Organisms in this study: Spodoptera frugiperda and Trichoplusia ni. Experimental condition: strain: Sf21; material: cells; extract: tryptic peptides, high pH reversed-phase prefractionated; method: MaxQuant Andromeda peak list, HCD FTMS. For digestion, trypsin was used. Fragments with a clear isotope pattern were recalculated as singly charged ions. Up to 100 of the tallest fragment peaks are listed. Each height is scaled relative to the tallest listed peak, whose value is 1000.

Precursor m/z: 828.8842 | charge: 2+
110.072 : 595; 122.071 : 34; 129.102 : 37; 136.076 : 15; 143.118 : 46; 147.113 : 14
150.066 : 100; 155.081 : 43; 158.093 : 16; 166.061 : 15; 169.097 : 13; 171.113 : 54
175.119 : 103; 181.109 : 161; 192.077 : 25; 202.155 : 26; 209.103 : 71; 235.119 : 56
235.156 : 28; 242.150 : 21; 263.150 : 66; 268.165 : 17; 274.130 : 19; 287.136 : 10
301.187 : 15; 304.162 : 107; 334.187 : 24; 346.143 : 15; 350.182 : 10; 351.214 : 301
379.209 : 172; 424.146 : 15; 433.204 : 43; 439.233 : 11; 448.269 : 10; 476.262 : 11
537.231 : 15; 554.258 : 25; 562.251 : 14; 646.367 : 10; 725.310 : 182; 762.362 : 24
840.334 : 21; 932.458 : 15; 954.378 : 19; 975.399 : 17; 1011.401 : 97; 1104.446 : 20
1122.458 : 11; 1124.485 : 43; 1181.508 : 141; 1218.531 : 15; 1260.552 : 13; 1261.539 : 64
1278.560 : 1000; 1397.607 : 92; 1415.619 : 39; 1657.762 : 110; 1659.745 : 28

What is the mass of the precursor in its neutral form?
It comes to 1655.754 Da, via (m/z − 1.00728) × 2.

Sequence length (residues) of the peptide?
It contains 15 residues.

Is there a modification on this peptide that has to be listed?
Modifications to report: none.

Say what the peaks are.
175.119  y1+ +R
304.162  y2+ +E
433.204  y3+ +E
562.251  y4+ +E
725.310  y5+ +Y
840.334  y6+ +D
954.378  y7+ +N
1011.401  y8+ +G
1124.485  y9+ +L
1181.508  y10+ +G
1278.560  y11+ +P
1415.619  y12+ +H
171.113  b2+ +GI
242.150  b3+ +A
379.209  b4+ +H
476.262  b5+ +P
646.367  b7+ +GL
932.458  b10+ +GND
158.093  y1-NH3+
287.136  y2-NH3+
1260.552  y11-H2O+
1261.539  y11-NH3+
1397.607  y12-H2O+
143.118  a2+
351.214  a4+
448.269  a5+
155.081  internal PG
181.109  internal AH-CO
209.103  internal AH
235.119  internal HP
268.165  internal PGL
439.233  internal PGLGN
554.258  internal PGLGND
110.072  immonium H
136.076  immonium Y

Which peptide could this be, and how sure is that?
GIAHPGLGNDYEEER (confident)